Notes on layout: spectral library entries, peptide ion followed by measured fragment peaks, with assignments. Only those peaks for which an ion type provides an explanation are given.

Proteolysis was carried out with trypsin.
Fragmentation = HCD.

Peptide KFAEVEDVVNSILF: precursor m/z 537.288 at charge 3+
<p m="120.080" h="1.000"/> immonium F
<p m="166.086" h="0.725"/> y1
<p m="276.170" h="0.026"/> b2
<p m="279.169" h="0.120"/> y2
<p m="283.140" h="0.134"/> internal VNS-H2O
<p m="297.154" h="0.086"/> internal NSI-H2O
<p m="301.149" h="0.044"/> internal VNS
<p m="315.166" h="0.111"/> internal NSI
<p m="329.196" h="0.027"/> b3-H2O
<p m="344.143" h="0.052"/> internal VED
<p m="347.206" h="0.513"/> b3
<p m="348.154" h="0.035"/> internal FAE
<p m="458.237" h="0.040"/> b4-H2O
<p m="476.250" h="0.071"/> b4
<p m="547.320" h="0.027"/> a5
<p m="557.307" h="0.038"/> b5-H2O
<p m="575.317" h="0.108"/> b5
<p m="819.389" h="0.223"/> b7
<p m="918.457" h="0.174"/> b8
<p m="1017.531" h="0.089"/> b9
Match probability: 0.99

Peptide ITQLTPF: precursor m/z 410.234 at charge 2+
<p m="70.066" h="1.000"/> immonium P
<p m="74.060" h="0.105"/> immonium T
<p m="84.045" h="0.049"/> immonium Q-NH3
<p m="86.097" h="0.820"/> immonium L/I
<p m="101.071" h="0.123"/> immonium Q
<p m="120.081" h="0.332"/> immonium F
<p m="166.086" h="0.155"/> y1
<p m="171.113" h="0.015"/> internal TP-CO
<p m="187.143" h="0.058"/> a2
<p m="197.128" h="0.064"/> b2-H2O
<p m="199.108" h="0.015"/> internal TP
<p m="212.102" h="0.015"/> internal TQ-H2O
<p m="214.154" h="0.028"/> internal QL-CO
<p m="215.138" h="0.086"/> b2
<p m="230.113" h="0.113"/> internal TQ
<p m="242.149" h="0.048"/> internal QL
<p m="245.128" h="0.021"/> y2-H2O
<p m="263.138" h="0.636"/> y2
<p m="325.186" h="0.138"/> b3-H2O
<p m="326.171" h="0.019"/> b3-NH3
<p m="343.197" h="0.127"/> b3
<p m="364.185" h="0.023"/> y3
<p m="444.243" h="0.031"/> internal TQLT
<p m="456.280" h="0.025"/> b4
<p m="539.315" h="0.017"/> b5-H2O
<p m="557.324" h="0.015"/> b5
Match probability: 0.90